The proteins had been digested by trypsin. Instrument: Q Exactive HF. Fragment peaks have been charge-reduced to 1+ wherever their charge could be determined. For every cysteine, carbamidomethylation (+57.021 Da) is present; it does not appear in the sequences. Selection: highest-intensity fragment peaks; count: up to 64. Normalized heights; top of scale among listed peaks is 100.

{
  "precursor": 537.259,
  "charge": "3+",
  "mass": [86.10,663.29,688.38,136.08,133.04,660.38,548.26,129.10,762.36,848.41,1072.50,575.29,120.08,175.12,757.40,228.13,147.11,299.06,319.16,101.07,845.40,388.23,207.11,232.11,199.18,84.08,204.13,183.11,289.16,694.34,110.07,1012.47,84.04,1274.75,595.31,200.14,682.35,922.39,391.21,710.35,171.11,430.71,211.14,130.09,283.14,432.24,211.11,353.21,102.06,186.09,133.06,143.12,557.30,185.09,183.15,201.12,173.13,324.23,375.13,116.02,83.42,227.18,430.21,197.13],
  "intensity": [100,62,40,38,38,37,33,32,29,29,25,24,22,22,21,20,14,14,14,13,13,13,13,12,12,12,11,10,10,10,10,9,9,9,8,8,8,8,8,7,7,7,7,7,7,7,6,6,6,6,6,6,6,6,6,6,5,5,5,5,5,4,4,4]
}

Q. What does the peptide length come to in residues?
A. 13 residues in total.

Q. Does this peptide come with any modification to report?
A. No, nothing to report.

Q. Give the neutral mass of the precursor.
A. The calculation (m/z − 1.00728) × 3 returns 1608.755 Da.

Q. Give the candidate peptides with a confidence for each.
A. SFRPSICVDCVNR
Confidence: 0.99

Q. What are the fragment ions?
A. imm(L/I) (86.10) | imm(F) (120.08) | imm(C(cam)) (133.04) | SI-CO internal (173.13) | y1 (175.12) | SI-H2O internal (183.11) | PS internal (185.09) | SI internal (201.12) | a2 (207.11) | y2 (289.16) | CVD internal (375.13) | y3 (388.23) | b3 (391.21) | y4 (548.26) | b5 (575.29) | a6 (660.38) | y5 (663.29) | b6 (688.38) | y6 (762.36) | b7 (848.41) | y7 (922.39)